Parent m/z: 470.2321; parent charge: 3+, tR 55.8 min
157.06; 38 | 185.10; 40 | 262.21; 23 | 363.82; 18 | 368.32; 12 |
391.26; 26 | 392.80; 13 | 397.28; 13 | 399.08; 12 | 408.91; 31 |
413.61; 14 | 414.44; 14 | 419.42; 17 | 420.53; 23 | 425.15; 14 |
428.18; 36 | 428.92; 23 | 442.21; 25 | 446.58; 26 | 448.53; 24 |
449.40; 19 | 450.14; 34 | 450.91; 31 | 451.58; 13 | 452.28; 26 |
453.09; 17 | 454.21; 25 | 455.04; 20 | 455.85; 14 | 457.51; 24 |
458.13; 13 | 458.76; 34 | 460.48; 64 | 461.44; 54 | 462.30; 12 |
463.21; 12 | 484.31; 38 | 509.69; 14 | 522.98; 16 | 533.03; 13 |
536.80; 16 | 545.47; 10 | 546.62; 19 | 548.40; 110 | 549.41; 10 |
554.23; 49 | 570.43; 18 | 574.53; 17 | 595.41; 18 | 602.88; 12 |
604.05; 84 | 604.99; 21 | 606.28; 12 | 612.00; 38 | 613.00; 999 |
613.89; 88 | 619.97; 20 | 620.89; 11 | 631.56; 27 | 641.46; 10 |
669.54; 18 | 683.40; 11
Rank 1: AIEQQREYESR
Estimated probability: 0.99
Mods: none; Precursor error: +0.2 ppm; Intensity explained: 56%; Bonds covered: 6 of 10; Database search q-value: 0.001
Peak annotations: b(2) (185.10); y(2) (262.21); y(3) (391.26); b(7)++ (428.18); b(4) (442.21); y(7)++ (484.31); y(8)++ (548.40); y(4) (554.23); y(9)-H2O++ (604.05); y(9)++ (613.00)

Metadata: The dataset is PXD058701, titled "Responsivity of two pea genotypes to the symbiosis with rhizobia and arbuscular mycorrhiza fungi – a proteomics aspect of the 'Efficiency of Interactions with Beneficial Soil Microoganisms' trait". Species sampled: Lathyrus oleraceus. Recorded for this sample: strain: k-3358 (low responsive); material: root; treatment: Rhizobium leguminosarum bv. viciae RCAM 1026 + arbuscular mycorrhizal fungi; time: 4 weeks growth; medium: non-sterile soil. The proteins were cleaved with trypsin. How were the spectra acquired? On LTQ Orbitrap, using CID. The fragment scans are low resolution (about ±0.5 m/z).